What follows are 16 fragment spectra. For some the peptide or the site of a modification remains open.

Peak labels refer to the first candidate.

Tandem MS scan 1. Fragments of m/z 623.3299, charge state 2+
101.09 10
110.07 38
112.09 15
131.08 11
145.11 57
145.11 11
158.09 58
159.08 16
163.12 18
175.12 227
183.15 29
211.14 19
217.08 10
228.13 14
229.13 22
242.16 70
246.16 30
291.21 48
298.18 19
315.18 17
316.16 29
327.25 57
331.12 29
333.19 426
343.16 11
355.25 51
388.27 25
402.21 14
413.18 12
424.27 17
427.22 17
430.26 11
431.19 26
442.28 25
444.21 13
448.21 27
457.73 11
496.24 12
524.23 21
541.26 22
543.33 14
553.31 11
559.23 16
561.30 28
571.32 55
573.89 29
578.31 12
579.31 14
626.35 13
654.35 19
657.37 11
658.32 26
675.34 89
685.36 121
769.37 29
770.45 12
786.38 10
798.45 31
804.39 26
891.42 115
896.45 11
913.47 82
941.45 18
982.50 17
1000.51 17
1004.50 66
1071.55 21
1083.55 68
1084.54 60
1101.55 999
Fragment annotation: y1 at 175.12; y2 at 246.16; y3 at 333.19; y4 at 448.21; y5 at 561.30; y6 at 675.34; y7 at 804.39; y8 at 891.42; y9 at 1004.50; b1 at 242.16; b2 at 355.25; b3 at 442.28; b4 at 571.32; b5 at 685.36; b6 at 798.45; b7 at 913.47; b8 at 1000.51; b9 at 1071.55; y1-17 at 158.09; y2-17 at 229.13; y3-18 at 315.18; y3-17 at 316.16; y4-17 at 431.19; y6-17 at 658.32; y7-18 at 786.38; b3-18 at 424.27; b4-18 at 553.31; b7-17 at 896.45; b8-18 at 982.50; a2 at 327.25; a4 at 543.33; a6 at 770.45; internal SA-28 at 131.08; internal SA at 159.08; internal SE at 217.08; internal NL at 228.13; internal SEN at 331.12; internal NLD at 343.16; internal ISEN at 444.21; immonium R-17 at 112.09; tag ion at 145.11
Proposed peptide: (+144.10)-PISENLDSAR
Assignment confidence: very likely
Intensity explained: 55%
Bond coverage: 9 of 9
Stretches of unproven order: none

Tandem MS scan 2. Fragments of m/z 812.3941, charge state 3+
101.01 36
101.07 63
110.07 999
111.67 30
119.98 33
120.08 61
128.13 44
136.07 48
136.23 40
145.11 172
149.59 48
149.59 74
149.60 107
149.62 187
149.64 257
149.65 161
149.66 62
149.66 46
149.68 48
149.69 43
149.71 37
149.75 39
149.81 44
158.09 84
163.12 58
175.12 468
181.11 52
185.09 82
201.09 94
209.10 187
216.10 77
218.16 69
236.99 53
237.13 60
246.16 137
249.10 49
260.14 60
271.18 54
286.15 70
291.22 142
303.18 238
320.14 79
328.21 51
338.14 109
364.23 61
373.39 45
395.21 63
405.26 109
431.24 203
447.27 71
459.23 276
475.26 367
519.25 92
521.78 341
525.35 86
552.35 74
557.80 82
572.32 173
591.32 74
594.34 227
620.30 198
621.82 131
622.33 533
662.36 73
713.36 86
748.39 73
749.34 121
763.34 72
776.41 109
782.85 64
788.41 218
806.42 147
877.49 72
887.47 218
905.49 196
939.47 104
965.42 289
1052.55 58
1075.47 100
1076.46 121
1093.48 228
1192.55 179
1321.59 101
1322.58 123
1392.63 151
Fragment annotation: no ion series assigned
Proposed peptide: not identified

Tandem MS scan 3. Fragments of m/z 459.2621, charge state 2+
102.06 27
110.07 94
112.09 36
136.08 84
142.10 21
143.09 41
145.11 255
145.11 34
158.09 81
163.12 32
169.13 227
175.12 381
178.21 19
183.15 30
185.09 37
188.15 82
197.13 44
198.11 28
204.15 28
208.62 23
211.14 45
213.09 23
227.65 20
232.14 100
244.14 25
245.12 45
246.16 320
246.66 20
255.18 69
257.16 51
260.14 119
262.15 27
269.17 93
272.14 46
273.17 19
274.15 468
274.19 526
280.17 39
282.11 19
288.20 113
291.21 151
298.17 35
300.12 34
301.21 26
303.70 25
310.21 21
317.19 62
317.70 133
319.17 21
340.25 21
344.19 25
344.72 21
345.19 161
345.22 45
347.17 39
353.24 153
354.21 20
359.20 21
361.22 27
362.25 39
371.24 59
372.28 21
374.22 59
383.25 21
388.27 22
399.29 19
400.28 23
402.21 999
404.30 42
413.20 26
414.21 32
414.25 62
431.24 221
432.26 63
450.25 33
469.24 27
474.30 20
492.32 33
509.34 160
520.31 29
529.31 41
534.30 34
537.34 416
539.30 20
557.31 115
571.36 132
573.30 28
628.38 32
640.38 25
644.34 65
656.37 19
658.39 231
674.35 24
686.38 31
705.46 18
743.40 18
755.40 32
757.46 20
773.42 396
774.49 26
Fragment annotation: y1 at 175.12; y2 at 274.19; y5 at 573.30; y6 at 686.38; b1 at 232.14; b2 at 345.22; b3 at 432.26; b4 at 529.31; b5 at 644.34; b6 at 743.40; y1-17 at 158.09; y2-17 at 257.16; y4-17 at 469.24; b3-18 at 414.25; a1 at 204.15; precursor-18^2 at 450.25; immonium R-17 at 112.09; tag ion at 145.11
Proposed peptide: (+144.10)-SISPDVR
Assignment confidence: toss-up

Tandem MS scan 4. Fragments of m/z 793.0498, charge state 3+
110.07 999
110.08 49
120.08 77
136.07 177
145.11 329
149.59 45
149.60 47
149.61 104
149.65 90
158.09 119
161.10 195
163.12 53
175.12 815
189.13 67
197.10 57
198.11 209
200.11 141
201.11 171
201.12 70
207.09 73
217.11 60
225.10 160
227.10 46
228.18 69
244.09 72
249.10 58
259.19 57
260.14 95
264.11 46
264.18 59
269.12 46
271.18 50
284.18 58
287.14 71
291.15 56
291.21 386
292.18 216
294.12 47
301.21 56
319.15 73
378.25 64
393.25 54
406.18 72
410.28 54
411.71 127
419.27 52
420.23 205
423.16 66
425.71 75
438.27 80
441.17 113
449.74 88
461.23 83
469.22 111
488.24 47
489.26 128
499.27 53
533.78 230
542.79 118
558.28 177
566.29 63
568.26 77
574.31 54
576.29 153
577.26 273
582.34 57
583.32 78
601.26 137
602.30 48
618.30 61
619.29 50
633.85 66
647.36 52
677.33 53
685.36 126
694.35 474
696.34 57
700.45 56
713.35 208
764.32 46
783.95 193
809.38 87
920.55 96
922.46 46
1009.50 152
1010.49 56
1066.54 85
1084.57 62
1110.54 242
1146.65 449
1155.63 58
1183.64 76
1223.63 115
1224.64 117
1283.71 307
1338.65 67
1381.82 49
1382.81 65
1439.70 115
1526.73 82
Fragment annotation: no ion series assigned
Proposed peptide: unassigned

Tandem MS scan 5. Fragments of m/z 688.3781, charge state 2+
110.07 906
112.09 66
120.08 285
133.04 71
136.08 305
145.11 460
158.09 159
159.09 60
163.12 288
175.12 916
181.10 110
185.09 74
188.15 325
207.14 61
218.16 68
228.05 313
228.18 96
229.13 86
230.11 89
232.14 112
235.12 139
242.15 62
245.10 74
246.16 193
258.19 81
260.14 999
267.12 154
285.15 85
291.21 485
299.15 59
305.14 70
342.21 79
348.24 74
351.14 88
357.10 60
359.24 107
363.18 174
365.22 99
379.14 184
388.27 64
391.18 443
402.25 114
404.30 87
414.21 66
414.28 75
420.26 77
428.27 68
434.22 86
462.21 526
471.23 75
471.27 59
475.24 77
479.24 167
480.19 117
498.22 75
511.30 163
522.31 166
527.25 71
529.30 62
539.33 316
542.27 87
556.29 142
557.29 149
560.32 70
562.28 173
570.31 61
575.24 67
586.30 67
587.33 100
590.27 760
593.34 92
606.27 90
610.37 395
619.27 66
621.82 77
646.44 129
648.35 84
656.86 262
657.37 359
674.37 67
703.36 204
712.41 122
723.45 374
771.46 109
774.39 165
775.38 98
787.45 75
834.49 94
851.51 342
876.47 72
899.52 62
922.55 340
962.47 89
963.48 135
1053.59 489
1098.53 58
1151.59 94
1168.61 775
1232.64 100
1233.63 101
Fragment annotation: no ion series assigned
Proposed peptide: no peptide assigned

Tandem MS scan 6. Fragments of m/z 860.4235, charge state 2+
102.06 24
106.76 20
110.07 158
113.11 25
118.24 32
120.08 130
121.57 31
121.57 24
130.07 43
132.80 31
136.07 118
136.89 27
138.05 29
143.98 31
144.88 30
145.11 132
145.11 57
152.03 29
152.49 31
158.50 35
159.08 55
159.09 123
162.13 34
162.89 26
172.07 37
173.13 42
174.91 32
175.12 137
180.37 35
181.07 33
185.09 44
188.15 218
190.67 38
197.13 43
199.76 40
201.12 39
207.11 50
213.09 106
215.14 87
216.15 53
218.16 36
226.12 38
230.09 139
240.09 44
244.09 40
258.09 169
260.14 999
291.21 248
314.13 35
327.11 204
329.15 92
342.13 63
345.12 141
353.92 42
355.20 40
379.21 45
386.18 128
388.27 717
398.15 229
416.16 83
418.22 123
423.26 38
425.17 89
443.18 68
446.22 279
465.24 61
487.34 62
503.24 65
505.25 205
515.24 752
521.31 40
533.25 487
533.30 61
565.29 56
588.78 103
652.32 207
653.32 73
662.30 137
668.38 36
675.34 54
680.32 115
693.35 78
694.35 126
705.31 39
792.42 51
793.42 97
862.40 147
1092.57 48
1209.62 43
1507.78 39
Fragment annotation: no ion series assigned
Proposed peptide: unidentified

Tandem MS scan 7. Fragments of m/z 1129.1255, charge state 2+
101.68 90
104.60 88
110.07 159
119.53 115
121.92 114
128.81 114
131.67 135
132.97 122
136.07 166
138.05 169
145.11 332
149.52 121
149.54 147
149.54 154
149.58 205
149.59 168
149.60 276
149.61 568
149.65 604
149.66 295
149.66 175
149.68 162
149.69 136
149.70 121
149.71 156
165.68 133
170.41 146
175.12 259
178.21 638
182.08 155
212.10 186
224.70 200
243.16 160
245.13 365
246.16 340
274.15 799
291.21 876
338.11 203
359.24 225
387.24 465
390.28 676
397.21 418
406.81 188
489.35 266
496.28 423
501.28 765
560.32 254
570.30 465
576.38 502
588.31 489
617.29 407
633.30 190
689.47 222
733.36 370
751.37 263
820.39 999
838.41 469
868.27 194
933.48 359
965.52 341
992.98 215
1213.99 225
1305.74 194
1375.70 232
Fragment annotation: no ion series assigned
Proposed peptide: no reliable match

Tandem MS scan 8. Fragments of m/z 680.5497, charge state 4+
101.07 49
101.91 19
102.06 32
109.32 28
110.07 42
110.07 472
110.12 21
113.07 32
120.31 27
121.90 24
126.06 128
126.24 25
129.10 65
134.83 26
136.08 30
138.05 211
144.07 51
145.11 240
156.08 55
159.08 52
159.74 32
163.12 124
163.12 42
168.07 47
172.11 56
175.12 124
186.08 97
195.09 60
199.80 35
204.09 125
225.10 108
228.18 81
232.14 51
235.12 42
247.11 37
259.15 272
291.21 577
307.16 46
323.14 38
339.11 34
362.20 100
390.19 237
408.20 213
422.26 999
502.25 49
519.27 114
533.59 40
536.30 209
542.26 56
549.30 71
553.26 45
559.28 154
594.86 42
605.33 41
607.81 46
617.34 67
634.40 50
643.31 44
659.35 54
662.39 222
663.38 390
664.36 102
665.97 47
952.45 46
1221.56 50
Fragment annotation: no ion series assigned
Proposed peptide: unidentified

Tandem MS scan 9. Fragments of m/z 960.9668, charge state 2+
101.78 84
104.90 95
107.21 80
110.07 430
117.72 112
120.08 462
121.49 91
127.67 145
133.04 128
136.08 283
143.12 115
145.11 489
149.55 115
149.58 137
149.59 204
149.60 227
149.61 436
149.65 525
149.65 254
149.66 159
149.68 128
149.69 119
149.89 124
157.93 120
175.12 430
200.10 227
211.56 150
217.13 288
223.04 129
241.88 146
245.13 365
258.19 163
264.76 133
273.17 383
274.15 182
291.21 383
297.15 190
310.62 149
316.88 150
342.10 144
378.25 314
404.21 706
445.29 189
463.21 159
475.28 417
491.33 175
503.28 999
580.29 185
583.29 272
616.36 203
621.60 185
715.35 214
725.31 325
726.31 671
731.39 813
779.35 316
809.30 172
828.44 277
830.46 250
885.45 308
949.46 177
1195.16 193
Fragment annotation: no ion series assigned
Proposed peptide: unidentified

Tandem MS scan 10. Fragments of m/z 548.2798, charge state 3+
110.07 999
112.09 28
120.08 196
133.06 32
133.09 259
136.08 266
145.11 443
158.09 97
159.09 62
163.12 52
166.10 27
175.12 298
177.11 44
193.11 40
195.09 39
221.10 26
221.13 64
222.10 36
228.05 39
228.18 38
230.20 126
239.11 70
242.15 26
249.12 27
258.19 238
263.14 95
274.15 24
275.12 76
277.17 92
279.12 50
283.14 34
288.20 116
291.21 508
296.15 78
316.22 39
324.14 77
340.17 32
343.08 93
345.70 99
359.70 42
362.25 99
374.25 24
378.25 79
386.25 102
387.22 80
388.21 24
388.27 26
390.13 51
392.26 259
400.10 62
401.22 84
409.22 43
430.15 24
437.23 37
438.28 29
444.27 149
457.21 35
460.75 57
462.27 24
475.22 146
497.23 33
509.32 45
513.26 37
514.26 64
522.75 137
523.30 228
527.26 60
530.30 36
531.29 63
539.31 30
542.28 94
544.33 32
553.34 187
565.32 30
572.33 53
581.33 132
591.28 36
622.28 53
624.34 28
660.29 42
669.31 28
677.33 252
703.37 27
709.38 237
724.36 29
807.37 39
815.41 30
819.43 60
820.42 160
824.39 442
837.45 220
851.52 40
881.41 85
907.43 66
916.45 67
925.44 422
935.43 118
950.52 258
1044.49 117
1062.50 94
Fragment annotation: no ion series assigned
Proposed peptide: no reliable match

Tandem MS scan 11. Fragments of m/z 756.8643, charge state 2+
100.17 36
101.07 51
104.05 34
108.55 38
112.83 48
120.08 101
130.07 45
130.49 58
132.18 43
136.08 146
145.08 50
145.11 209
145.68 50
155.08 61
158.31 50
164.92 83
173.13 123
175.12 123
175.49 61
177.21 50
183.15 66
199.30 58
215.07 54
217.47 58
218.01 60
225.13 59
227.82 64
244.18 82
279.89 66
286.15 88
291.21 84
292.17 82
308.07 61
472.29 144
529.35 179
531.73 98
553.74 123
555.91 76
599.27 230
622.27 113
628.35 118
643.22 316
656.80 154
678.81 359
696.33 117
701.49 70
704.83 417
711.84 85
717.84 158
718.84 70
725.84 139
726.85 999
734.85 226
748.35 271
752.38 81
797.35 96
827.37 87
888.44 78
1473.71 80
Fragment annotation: no ion series assigned
Proposed peptide: unassigned

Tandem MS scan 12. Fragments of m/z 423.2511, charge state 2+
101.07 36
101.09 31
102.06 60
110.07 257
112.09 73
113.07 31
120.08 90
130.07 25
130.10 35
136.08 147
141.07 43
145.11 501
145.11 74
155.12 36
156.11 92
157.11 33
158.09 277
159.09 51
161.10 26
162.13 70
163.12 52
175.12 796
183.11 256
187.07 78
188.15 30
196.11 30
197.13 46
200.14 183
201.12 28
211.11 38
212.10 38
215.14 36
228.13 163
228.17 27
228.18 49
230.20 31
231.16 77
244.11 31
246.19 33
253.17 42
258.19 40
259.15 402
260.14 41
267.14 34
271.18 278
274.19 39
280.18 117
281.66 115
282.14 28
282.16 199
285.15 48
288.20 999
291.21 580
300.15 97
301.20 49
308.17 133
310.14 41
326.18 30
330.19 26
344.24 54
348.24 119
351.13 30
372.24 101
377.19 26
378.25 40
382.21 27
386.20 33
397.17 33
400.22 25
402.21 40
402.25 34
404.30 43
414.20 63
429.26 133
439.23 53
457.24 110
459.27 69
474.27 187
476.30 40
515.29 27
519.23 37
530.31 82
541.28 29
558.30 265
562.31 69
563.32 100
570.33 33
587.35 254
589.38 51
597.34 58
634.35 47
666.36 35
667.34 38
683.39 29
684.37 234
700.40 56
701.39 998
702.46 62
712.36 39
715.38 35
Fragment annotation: no ion series assigned
Proposed peptide: no confident match

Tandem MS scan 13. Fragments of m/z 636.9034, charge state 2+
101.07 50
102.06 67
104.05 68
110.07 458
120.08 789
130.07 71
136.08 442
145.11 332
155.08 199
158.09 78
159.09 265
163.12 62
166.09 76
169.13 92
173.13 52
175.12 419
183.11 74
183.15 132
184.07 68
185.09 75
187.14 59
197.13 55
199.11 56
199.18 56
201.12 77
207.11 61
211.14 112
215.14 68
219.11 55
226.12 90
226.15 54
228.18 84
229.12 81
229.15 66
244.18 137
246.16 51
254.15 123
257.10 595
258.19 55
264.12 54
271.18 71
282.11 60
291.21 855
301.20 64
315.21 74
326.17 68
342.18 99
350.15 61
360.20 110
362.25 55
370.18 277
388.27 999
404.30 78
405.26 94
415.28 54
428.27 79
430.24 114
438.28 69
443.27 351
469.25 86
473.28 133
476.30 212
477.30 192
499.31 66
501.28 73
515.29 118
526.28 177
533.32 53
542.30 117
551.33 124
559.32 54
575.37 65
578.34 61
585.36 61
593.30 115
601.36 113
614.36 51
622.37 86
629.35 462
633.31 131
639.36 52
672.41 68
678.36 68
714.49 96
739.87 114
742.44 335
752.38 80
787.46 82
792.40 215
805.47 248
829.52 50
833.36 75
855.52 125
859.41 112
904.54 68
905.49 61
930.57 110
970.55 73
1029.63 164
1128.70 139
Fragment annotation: y1 at 175.12; y6 at 714.49; y7 at 829.52; y8 at 930.57; y9 at 1029.63; b1 at 244.18; b4 at 559.32; b5 at 672.41; y1-17 at 158.09; y2-17 at 271.18; tag ion at 145.11
Proposed peptide: (+144.10)-VVTDLISLIR
Assignment confidence: very likely
Intensity explained: 11%
Bond coverage: 6 of 9
Stretches of unproven order: I6-I9

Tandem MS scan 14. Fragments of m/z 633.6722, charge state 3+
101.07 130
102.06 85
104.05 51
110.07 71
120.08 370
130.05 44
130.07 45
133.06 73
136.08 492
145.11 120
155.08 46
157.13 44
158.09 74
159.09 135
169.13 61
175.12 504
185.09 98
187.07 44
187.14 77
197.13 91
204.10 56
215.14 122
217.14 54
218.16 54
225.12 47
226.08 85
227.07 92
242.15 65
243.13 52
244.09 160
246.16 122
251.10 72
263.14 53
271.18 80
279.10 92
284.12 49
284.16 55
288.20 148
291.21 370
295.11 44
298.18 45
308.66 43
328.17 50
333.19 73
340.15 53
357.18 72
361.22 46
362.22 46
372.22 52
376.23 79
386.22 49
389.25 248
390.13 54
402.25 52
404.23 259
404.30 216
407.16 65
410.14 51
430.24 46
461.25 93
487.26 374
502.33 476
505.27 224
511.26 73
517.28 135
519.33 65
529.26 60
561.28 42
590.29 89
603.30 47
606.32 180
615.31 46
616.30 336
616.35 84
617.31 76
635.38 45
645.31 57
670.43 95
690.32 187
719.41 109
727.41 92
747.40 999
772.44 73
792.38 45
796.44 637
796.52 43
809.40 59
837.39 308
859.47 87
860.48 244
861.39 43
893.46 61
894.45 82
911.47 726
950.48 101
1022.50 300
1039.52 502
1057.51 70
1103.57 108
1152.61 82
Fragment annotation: no ion series assigned
Proposed peptide: unidentified

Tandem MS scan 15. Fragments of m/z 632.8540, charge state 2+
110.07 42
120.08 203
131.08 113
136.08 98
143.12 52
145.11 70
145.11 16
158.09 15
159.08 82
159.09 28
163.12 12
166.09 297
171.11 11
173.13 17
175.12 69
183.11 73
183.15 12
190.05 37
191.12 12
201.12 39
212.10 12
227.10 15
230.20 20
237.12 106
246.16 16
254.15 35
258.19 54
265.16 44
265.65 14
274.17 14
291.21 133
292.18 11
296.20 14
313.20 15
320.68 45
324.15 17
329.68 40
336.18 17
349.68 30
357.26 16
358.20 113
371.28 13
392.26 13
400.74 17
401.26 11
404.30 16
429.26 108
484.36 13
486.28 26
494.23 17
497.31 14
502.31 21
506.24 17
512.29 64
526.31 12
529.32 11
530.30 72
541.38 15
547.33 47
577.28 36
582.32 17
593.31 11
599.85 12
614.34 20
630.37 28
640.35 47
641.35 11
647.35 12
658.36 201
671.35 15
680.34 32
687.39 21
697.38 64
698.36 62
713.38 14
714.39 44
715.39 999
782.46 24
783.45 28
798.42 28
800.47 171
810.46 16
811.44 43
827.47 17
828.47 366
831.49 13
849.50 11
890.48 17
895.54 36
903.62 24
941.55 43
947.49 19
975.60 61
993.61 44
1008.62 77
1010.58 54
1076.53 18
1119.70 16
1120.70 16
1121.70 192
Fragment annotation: no ion series assigned
Proposed peptide: not identified

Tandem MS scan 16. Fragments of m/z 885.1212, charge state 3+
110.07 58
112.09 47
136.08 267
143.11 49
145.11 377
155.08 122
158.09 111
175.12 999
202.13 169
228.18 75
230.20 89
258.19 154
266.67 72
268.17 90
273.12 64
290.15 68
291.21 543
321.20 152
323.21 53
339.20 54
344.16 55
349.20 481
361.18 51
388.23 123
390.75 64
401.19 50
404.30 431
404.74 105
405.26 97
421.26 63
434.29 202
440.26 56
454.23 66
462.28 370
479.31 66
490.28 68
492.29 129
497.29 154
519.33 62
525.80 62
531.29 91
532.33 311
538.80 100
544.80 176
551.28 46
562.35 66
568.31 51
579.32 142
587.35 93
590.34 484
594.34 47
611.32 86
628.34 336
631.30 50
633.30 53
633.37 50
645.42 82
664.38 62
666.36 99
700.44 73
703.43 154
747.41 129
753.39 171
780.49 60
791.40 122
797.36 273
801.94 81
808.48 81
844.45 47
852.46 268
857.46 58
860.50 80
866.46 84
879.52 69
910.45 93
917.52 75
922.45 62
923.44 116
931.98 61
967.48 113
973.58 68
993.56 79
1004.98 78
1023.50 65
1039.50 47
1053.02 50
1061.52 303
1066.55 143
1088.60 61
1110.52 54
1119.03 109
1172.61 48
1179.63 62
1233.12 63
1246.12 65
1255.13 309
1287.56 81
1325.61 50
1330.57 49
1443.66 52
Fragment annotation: no ion series assigned
Proposed peptide: unidentified

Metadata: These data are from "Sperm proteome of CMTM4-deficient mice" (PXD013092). Source species: Mus musculus. Conditions of this sample: material: sperm; itraq mix: Cmtm4 knockout and wild type. The sample was digested using trypsin. Measured on Q Exactive.